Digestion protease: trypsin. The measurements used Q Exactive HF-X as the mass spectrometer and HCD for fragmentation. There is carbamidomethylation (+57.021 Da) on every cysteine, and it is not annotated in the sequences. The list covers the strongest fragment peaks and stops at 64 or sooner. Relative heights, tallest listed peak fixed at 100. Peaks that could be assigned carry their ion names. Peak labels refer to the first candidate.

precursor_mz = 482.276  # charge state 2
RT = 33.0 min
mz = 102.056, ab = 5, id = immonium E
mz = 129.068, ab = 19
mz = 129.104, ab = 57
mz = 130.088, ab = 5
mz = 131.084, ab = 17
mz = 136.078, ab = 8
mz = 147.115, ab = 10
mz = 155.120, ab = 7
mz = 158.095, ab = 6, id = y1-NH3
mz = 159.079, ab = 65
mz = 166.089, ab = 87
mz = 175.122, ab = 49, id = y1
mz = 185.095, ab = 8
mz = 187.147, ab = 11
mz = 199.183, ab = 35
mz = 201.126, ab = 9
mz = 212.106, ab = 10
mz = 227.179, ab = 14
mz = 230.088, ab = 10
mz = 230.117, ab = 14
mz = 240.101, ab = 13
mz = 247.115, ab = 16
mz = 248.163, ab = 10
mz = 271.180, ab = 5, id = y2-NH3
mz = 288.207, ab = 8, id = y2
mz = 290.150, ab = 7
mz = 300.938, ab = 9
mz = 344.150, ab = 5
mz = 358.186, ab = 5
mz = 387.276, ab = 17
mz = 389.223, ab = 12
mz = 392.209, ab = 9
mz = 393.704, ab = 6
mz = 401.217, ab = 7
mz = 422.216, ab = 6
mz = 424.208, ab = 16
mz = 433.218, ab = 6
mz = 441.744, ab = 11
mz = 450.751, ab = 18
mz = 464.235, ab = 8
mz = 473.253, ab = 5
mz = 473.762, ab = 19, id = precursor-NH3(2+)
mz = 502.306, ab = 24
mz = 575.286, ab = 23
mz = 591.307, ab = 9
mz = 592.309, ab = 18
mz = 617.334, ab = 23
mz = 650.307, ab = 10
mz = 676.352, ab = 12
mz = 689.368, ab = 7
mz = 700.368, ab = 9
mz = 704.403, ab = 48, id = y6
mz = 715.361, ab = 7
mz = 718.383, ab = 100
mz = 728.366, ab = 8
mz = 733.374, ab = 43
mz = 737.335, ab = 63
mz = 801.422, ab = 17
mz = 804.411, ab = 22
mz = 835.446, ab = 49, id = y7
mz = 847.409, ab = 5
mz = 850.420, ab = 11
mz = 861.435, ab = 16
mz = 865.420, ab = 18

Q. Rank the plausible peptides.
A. KMESLSIR
Certainty: very strong, 98%

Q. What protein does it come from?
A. ABC transporter ATP-binding protein/permease (MX635_11700, A0AAW8RBL0, Carnobacterium divergens), residues 107 to 114 (shared; other genes: 1).

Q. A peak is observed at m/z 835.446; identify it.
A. What appears at m/z 835.446 is y7, namely the last 7 residues (MESLSIR), charge 1+.